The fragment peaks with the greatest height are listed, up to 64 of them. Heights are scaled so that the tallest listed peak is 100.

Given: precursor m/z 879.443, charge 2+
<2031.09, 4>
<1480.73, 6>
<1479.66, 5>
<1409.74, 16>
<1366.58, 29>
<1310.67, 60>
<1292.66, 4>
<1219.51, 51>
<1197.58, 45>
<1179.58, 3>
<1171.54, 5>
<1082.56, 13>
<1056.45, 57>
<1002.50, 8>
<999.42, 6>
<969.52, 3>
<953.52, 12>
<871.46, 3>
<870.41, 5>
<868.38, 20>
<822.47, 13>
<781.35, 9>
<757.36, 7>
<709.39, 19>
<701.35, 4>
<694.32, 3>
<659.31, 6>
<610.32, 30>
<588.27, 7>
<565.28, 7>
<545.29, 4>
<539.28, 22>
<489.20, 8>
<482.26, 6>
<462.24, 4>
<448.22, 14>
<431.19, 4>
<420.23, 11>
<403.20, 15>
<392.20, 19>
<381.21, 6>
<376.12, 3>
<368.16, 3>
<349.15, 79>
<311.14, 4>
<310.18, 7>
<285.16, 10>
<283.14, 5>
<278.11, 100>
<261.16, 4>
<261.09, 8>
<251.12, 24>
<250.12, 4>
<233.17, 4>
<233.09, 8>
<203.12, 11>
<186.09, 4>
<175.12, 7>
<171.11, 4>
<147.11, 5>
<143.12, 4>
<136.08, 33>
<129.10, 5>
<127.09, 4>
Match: YNAVIDEMLVAGTAYK
Certainty: 99%
Chemical formula: C79H124N18O25S; Share of listed intensity explained: 61%; Precursor neutral mass: 1756.871 Da; Residues whose order the peaks leave open: Y1-N2
Peak annotations:
278.11: b2
349.15: b3
1310.67: y12
1197.58: y11
136.08: immonium Y
610.32: y6
539.28: y5
709.39: y7
1409.74: y13
448.22: b4
1082.56: y10
822.47: y8
953.52: y9
420.23: a4
285.16: int(NAV)
489.20: int(IDEM)
261.09: b2-NH3
310.18: y2
381.21: y3
482.26: y4
659.31: b6-NH3
129.10: y1-H2O
147.11: y1
1292.66: y12-H2O
143.12: int(AV-CO)
171.11: int(AV)
186.09: int(NA)
250.12: a2
431.19: b4-NH3
1179.58: y11-H2O
376.12: int(DEM)

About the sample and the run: The sample comes from Enterobacter cloacae. Experimental condition: strain: ATCC 23355; material: cell lysate; extract: streptavidin enrichment of click-labelled proteins. Cleavage enzyme: trypsin. The mass spectrometer used for acquisition was Q Exactive Plus. Where isotope peaks gave a fragment's charge, it was converted to its singly charged m/z.